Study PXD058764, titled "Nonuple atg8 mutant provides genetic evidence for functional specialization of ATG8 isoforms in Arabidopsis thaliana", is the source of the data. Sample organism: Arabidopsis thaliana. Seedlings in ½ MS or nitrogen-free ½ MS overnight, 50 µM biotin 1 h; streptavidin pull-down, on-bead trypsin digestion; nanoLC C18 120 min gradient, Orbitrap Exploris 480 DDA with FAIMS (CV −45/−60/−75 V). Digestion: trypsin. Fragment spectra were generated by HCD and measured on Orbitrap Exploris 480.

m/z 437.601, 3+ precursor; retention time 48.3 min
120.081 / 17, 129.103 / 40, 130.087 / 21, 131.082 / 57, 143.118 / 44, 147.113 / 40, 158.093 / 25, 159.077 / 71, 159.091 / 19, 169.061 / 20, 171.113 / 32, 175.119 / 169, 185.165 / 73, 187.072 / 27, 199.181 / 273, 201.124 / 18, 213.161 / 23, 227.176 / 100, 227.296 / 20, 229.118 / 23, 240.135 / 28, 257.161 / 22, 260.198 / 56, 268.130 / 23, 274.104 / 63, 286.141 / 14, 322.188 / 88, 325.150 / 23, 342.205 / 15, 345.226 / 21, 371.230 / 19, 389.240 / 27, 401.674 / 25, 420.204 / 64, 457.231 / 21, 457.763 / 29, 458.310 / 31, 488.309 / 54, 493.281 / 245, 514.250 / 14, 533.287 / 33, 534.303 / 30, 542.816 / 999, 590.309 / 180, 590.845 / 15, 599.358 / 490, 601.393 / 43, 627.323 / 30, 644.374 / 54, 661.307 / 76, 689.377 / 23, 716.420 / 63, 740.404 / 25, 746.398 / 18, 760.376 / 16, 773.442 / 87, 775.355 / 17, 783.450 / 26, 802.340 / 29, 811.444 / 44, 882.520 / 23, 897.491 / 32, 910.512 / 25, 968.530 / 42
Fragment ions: 175.119: y1 +R, 345.226: y3 +AV, 458.310: y4 +I, 644.374: y6 +GE, 457.763: y8(2+) +NR, 493.281: y9(2+) +A, 542.816: y10(2+) +V, 599.358: y11(2+) +L, 227.176: b2 +IL, 158.093: y1-NH3, 257.161: y2-NH3, 783.450: y7-NH3, 897.491: y8-NH3, 968.530: y9-NH3, 534.303: y10-NH3(2+), 590.845: y11-NH3(2+), 199.181: a2, 143.118: VA-CO internal, 159.077: GE-CO internal, 169.061: GE-H2O internal, 171.113: VA internal, 185.165: LV-CO internal, 187.072: GE internal, 213.161: LV internal
Hits:
1) ILVANRGEIAVR [0.99]
Molecular formula: C57H103N19O16; Calculated monoisotopic mass: 1309.7830 Da; Bond coverage: 8 of 11; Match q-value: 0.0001; Precursor neutral mass: 1309.781 Da; Stretches of unproven order: N5-R6, G7-E8, A10-V11